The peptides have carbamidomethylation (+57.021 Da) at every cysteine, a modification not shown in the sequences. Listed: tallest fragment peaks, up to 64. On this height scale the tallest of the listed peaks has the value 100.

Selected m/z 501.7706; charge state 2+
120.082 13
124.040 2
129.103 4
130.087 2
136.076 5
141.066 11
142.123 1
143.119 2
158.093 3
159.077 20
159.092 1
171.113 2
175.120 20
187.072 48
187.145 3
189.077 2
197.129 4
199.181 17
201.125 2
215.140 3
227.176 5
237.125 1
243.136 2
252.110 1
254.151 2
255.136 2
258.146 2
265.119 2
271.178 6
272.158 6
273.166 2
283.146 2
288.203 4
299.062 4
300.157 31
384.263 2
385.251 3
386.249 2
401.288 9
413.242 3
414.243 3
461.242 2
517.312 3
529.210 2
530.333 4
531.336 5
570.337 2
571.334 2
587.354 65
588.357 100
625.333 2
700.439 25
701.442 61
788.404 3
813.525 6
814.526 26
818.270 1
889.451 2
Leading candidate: ITYFW(diox)IK (confidence 40%); or anything else (confidence 60%)
Identified fragments: y4 at 625.333 | y5 at 788.404 | y6 at 889.451 | b2 at 215.140 | y1-H2O at 129.103 | y1-NH3 at 130.087 | y3-NH3 at 461.242 | b2-H2O at 197.129 | a2 at 187.145 | F immonium at 120.082 | Y immonium at 136.076 | W immonium at 159.092

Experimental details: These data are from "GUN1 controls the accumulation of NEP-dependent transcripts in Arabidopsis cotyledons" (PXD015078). Organism of origin: Arabidopsis thaliana. Sample conditions: strain: Col-0; genotype: wild type; material: seedlings (cotyledons); treatment: none (no lincomycin); time: 6 days after sowing; extract: soluble protein fraction. Digestion: trypsin. Data acquired on Q Exactive.